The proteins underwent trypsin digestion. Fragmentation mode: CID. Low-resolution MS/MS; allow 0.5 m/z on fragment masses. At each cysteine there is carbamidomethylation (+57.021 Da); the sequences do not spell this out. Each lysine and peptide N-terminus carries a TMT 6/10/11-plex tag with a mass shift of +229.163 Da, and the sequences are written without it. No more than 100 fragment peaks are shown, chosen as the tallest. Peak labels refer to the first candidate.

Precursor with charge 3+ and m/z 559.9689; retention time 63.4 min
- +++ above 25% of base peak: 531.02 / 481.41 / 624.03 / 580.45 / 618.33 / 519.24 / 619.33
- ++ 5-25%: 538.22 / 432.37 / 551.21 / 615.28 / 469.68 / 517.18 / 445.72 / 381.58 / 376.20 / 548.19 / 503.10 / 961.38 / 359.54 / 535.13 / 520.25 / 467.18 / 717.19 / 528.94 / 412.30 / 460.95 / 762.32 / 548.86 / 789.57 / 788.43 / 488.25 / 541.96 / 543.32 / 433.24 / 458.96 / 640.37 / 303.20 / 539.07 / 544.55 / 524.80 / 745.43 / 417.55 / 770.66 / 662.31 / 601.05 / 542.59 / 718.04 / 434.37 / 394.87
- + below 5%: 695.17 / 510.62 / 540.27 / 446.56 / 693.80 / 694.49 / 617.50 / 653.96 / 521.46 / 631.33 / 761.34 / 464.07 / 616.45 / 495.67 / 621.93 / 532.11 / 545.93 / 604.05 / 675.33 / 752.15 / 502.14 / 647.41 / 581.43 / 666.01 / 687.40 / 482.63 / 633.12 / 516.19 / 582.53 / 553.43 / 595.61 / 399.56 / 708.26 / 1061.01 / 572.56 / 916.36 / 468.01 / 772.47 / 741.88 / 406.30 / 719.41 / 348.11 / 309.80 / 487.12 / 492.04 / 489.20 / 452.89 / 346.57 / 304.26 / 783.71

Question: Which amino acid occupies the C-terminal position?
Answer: Arginine, symbol R.

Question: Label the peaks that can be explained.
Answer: 303.20 (y(2)), 359.54 (y(6)^2), 432.37 (y(3)), 433.24 (y(3) iso1), 445.72 (b(5)^2), 481.41 (b(6)^2), 519.24 (y(4)), 520.25 (y(4) iso1), 531.02 (b(7)^2), 580.45 (b(8)^2), 615.28 (b(3)), 616.45 (b(3) iso1), 618.33 (y(5)), 624.03 (b(9)^2), 717.19 (y(6)), 718.04 (y(6) iso1), 762.32 (b(4)), 788.43 (y(7)), 916.36 (y(8)), 961.38 (b(6))

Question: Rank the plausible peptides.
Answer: WQAFQAVVSEQR
Confidence: very high

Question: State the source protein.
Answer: Spectrin beta chain, erythrocytic (Sptb, P15508, Mus musculus), residues 928 to 939.

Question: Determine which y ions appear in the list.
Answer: y2, y3, y4, y5, y6, y7 and y8.

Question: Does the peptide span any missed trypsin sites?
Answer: No missed sites.